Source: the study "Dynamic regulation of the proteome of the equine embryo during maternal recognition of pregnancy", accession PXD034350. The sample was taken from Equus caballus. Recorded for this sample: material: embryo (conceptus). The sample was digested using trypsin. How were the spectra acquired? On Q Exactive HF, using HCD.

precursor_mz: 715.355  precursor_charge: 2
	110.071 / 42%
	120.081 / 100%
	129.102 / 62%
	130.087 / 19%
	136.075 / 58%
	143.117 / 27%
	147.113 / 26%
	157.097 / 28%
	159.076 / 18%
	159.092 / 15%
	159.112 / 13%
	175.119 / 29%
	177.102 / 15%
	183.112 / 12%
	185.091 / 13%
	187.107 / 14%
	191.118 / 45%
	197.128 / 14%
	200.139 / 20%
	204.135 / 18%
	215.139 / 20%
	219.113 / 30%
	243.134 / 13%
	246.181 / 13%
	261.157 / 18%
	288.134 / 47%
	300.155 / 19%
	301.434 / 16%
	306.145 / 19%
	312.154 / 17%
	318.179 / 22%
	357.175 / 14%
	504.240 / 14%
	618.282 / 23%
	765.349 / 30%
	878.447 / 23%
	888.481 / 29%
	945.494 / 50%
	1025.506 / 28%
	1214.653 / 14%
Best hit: AFSVFLFNAD[+57.0215]NK [leaning]
Neutral mass: 1428.695 Da
Peak labels: 147.113 -> y1, 261.157 -> y2, 504.240 -> y4, 618.282 -> y5, 765.349 -> y6, 878.447 -> y7, 1025.506 -> y8, 219.113 -> b2, 306.145 -> b3, 129.102 -> y1-H2O, 130.087 -> y1-NH3, 288.134 -> b3-H2O, 191.118 -> a2, 159.112 -> internal SV-CO, 187.107 -> internal SV, 120.081 -> immonium F